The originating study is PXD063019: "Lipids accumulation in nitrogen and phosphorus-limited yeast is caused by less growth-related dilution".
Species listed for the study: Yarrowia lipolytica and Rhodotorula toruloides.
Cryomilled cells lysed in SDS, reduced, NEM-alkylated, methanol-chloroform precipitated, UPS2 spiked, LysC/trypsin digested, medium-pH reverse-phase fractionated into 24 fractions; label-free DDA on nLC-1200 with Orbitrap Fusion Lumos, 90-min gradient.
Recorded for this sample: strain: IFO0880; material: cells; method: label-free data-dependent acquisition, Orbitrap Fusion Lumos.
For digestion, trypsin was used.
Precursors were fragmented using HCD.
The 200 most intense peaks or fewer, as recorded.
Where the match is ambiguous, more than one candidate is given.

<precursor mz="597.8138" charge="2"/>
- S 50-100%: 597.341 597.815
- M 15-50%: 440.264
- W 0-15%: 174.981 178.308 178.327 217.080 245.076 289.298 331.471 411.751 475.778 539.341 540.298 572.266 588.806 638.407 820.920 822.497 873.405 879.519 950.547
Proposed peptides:
1. DEAGPSVVHRK, 0.99
Mods: none | Calculated monoisotopic mass: 1193.6153 Da | Precursor error: -1.9 ppm | Matched intensity: 65% | Backbone bonds with an ion: 6 of 10 | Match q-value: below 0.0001 | Species: Rhodotorula toruloides | Neutral mass: 1193.613 Da | Residues the ladder does not order: P5-S6, V8-K11
Fragment ions:
539.341,y4
638.407,y5
822.497,y7
411.751,y7++
879.519,y8
440.264,y8++
950.547,y9
475.778,y9++
540.298,y10++
245.076,b2
217.080,a2
588.806,p-H2O++
597.815,p++